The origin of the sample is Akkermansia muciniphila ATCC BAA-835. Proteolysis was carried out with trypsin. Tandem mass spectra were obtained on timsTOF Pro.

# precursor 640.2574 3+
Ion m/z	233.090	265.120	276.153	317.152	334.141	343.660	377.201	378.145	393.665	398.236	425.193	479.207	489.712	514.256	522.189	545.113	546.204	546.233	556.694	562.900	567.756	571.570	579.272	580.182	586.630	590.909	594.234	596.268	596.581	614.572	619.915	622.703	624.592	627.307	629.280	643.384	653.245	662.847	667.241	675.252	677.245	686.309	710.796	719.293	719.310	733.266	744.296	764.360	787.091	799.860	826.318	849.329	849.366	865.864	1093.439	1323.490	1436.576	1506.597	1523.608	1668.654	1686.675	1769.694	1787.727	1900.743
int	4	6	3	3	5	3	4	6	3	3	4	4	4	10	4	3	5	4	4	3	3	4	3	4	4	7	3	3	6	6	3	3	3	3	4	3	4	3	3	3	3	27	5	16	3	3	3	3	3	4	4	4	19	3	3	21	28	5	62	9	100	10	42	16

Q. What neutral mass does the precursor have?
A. Take the m/z, subtract 1.00728, multiply what remains by 3, and you get 1917.750 Da.

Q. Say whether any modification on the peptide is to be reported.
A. Nope.

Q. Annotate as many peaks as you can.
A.
276.153  y(2)
343.660  y(6)^2+
377.201  y(3)
378.145  b(3)-H2O
425.193  y(7)^2+
489.712  y(8)^2+
514.256  y(4)
596.268  b(5)
596.581  y(15)^3+
629.280  y(5)
653.245  y(11)-H2O^2+
686.309  y(6)
826.318  b(7)
849.366  y(7)
1093.439  y(9)
1323.490  y(11)
1436.576  y(12)
1506.597  y(13)-NH3
1523.608  y(13)
1668.654  y(14)-H2O
1686.675  y(14)
1769.694  y(15)-H2O
1787.727  y(15)

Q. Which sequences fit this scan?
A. MTYSLDDDEYGDHTEK [firm]